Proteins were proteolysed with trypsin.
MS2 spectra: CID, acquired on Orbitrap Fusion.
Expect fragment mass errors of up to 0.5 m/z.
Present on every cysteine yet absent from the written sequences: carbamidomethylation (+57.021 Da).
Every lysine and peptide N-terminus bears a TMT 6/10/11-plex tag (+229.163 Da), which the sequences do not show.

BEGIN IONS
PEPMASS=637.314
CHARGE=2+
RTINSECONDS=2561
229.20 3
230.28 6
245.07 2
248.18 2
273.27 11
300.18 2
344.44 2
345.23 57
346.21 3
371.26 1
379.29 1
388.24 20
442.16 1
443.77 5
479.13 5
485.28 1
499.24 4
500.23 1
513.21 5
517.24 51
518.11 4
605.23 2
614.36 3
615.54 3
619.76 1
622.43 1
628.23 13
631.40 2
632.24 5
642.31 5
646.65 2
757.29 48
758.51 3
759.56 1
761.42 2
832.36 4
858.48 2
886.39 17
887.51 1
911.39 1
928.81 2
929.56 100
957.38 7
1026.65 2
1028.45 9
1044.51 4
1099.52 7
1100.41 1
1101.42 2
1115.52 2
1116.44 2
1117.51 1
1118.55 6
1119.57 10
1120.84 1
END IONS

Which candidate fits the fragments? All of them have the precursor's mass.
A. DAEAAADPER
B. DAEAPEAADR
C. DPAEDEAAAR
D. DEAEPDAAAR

DPAEDEAAAR, listed as C.

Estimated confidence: confident, 99%
Assigned peaks:
y9	929.56
b1	345.23
y5	517.24
b5	757.29
y4	388.24
b6	886.39
prec-H2O^2+	628.23
b8	1028.45
b9	1099.52
b7	957.38
y6	632.24
b3	513.21
b4	642.31
y8	832.36
y5 isotope	518.11
y5-H2O	499.24
y2-NH3	229.20
y3-NH3	300.18
y7	761.42
b6 isotope	887.51
b9 isotope	1100.41